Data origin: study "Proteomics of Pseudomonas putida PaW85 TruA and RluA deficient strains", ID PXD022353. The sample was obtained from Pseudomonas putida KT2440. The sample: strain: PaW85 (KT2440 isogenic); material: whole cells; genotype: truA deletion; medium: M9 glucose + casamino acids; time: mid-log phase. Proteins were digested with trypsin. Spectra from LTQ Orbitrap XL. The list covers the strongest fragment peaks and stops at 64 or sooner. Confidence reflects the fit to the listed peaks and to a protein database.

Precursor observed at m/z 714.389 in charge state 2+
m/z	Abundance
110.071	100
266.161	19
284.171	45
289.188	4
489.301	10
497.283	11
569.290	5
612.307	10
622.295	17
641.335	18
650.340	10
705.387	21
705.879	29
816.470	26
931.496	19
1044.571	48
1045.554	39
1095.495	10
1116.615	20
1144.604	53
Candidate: RQLAYAIN[Deamidated]NVHK 90%
Molecular formula: C63H102N20O18
Calculated monoisotopic mass: 1426.7681 Da
From protein: Small ribosomal subunit protein bS6 (rpsF, Q88DE8)
Location: 45-56
Precursor neutral mass: 1426.763 Da
Order not shown by the fragments: R1-I7, N9-V10
Marked peaks: y2 284.171, y4 497.283, y5 612.307, b7 816.470, b8 931.496, b10 1144.604, b11(2+) 641.335, y2-18 266.161, a10 1116.615, parent-18(2+) 705.387, parent-17(2+) 705.879, Imm-H 110.071